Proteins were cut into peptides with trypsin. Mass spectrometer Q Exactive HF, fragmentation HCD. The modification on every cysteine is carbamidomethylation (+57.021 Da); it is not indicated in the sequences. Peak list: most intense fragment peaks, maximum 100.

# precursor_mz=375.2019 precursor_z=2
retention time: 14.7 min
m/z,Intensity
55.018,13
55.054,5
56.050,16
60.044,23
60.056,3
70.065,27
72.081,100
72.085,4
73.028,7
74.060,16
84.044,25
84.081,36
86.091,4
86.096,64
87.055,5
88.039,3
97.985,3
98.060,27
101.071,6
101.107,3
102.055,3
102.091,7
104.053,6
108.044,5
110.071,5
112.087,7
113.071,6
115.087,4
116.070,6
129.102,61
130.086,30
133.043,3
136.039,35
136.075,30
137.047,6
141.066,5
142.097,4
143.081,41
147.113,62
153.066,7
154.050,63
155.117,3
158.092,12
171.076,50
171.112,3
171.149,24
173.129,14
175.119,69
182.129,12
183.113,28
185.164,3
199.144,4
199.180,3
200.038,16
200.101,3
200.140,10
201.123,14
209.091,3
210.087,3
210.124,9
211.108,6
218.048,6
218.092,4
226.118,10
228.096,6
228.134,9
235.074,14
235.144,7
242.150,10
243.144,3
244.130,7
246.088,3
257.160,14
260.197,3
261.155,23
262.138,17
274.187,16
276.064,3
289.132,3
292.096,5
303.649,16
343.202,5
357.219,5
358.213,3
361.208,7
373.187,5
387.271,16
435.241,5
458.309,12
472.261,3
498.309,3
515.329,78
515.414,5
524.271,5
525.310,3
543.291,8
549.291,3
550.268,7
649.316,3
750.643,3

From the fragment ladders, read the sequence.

The precursor ion (m/z 375.2019, charge 2+) has a neutral mass of 748.389 Da.

y ladder as read from the C-terminus, with water plus a proton (19.018) as the base:
y1 175.119: +156.101 = R
y2 274.187: +99.068 = V
y3 387.271: +113.084 = L/I
y4 458.309: +71.038 = A
y5 515.329: +57.020 = G
End of the y ladder to MH+: 234.07 = perhaps M(+15.99) + S (order unknown)

The b series goes from the N-terminus, and its starting value is a proton (1.007):
b2 235.074: +234.067 = perhaps M(+15.99) + S (order unknown)
b3 292.096: +57.022 = G

From these steps alone: [234.067 Da]GALVR. Mass does not tell L from I, so L stands for either.

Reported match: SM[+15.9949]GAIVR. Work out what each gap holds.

Gap 234.067 -> SM[+15.9949] (234.067)
Peptide mass: 748.390 Da (calculated).

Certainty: almost certain, 99%
Identified fragments: 175.119 -> y(1), 274.187 -> y(2), 387.271 -> y(3), 458.309 -> y(4), 515.329 -> y(5), 235.074 -> b(2), 292.096 -> b(3), 158.092 -> y(1)-17, 257.160 -> y(2)-17, 171.076 -> b(2)-64, 228.096 -> b(3)-64, 60.044 -> a(1), 343.202 -> precursor-64^2, 242.150 -> int GAI, 72.081 -> V immonium, 86.096 -> L/I immonium, 104.053 -> M immonium, 112.087 -> R-17 immonium